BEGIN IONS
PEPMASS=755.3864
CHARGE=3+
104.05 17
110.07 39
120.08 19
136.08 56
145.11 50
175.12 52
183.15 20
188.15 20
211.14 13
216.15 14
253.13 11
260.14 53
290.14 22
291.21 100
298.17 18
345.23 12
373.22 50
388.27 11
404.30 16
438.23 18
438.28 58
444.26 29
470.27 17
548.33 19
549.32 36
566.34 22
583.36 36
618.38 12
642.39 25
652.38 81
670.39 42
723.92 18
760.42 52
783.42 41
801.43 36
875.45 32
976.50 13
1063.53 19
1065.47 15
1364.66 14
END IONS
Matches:
#1 [+144.1021]-DLPISMVATESTN[+0.9840]GHQFK[+144.1021] - 99%
Modifications: an iTRAQ 4-plex tag on the N-terminus, deamidation on N13 and an iTRAQ 4-plex tag on K18 | Elemental formula: C93[13C]6H158N24[15N]2O32S | Bonds covered: 14 of 17 | Protein: Actin-like 11 (Actl11, Q9D5V1) | Taxon: Mus musculus | Precursor neutral mass: 2263.137 Da
Peak labels:
- 104.05: immonium M
- 110.07: immonium H
- 120.08: immonium F
- 145.11: whole tag
- 183.15: int LP-CO
- 211.14: int LP
- 260.14: b1+
- 291.21: y1+
- 298.17: int PIS
- 345.23: a2+
- 373.22: b2+
- 438.23: y6++
- 438.28: y2+
- 470.27: b3+
- 548.33: y3-H2O+
- 549.32: y3-NH3+
- 566.34: y3+
- 583.36: b4+
- 642.39: a5+
- 652.38: b5-H2O+
- 670.39: b5+
- 760.42: y5+
- 783.42: b6-H2O+
- 801.43: b6+
- 875.45: y6+
- 976.50: y7+
- 1063.53: y8+
- 1364.66: y11+

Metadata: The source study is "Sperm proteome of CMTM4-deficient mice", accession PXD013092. Sample organism: Mus musculus. Recorded for this sample: material: sperm; itraq mix: Cmtm4 knockout and wild type. Digestion enzyme: trypsin. Data were collected on Q Exactive.